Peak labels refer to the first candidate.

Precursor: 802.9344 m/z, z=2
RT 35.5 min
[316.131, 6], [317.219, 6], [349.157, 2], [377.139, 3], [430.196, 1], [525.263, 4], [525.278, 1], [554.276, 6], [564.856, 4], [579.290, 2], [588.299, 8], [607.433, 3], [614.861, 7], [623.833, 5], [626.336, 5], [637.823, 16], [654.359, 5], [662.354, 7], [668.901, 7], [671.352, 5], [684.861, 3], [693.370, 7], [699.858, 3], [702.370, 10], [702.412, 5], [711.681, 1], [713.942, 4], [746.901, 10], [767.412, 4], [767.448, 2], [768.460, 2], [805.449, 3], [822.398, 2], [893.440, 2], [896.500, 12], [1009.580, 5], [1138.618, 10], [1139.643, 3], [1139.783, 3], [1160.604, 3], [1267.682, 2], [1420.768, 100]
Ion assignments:
y3+	317.219
y6+	654.359
y7+	767.448
y8+	896.500
y9+	1009.580
y10+	1138.618
y12++	662.354
y13+	1420.768
y13-NH3++	702.370
b6-NH3+	579.290
b13-H2O++	671.352
Call: LAPGQEIELEAHAVK - almost certain, 99%
Modifications: none | Molecular formula: C71H117N19O23 | Calculated monoisotopic mass: 1603.8570 Da | Error: -1.7 ppm | Residues the ladder does not order: L1-A2, G4-Q5, E10-H12, A13-K15

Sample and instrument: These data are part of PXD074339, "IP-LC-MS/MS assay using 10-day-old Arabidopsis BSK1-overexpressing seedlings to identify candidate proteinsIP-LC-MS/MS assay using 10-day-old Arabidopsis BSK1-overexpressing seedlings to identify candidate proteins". Sample from Arabidopsis thaliana. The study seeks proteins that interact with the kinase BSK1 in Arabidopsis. The sample: material: seedlings; time: 10 days; extract: anti-GFP immunoprecipitation. Digestion enzyme: trypsin. Spectra were acquired by CID fragmentation; the instrument was timsTOF Pro.